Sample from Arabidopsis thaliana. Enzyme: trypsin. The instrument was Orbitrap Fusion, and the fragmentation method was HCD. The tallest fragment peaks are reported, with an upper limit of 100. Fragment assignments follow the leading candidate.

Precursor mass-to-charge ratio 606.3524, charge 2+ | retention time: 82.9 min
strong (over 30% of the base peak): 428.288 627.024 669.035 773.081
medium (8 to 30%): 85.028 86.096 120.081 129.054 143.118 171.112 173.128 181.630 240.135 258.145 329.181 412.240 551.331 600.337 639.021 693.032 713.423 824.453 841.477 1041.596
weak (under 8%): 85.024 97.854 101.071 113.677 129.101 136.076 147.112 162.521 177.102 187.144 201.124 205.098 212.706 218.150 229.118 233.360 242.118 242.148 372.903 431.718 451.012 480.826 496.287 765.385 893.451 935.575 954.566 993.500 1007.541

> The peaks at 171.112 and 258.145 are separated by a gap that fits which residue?
A difference of 87.033 is observed; it matches serine (S), residue mass 87.032.

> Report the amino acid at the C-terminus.
K, that is, lysine.

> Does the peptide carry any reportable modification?
No.

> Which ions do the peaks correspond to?
86.096 imm. L/I
101.071 imm. Q
129.101 y(1)-H2O
143.118 a(2)
147.112 y(1)
171.112 b(2)
201.124 y(2)-NH3
218.150 y(2)
240.135 b(3)-H2O
258.145 b(3)
329.181 internal SLQ
412.240 y(8)-H2O^2
428.288 y(4)
600.337 y(6)
713.423 y(7)
824.453 y(8)-NH3
841.477 y(8)
954.566 y(9)
1041.596 y(10)

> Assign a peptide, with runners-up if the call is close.
AVSLQLGDPLAK (confidence 99%)

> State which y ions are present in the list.
y1, y2, y4, y6, y7, y8, y9 and y10.

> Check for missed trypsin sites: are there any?
None.